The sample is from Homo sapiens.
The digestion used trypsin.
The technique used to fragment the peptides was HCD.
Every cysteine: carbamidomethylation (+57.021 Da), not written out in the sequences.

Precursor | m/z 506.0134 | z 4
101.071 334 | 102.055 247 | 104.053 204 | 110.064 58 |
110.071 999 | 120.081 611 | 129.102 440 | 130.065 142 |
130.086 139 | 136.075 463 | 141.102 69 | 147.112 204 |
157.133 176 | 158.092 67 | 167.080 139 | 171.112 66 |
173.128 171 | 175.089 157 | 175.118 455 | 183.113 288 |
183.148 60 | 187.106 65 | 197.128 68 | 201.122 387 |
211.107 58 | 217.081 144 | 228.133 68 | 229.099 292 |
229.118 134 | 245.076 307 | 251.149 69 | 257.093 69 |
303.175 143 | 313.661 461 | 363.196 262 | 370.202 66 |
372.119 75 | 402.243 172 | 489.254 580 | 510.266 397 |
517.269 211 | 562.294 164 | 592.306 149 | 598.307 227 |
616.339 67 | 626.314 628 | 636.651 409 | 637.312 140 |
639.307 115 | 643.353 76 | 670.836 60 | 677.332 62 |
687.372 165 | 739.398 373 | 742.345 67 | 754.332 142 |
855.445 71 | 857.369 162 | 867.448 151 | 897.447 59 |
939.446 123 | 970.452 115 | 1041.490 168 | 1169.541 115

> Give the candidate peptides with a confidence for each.
1. LDEQNRVDLAQIHWQR: 0.99

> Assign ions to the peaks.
[(175.118, "y1"), (303.175, "y2"), (489.254, "y3"), (626.314, "y4"), (313.661, "y4^2"), (739.398, "y5"), (370.202, "y5^2"), (867.448, "y6"), (598.307, "y14^3"), (636.651, "y15^3"), (229.118, "b2"), (970.452, "b8"), (158.092, "y1-17"), (211.107, "b2-18"), (201.122, "a2"), (101.071, "imm. Q"), (102.055, "imm. E"), (110.071, "imm. H")]

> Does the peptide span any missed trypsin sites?
1 missed, following R6.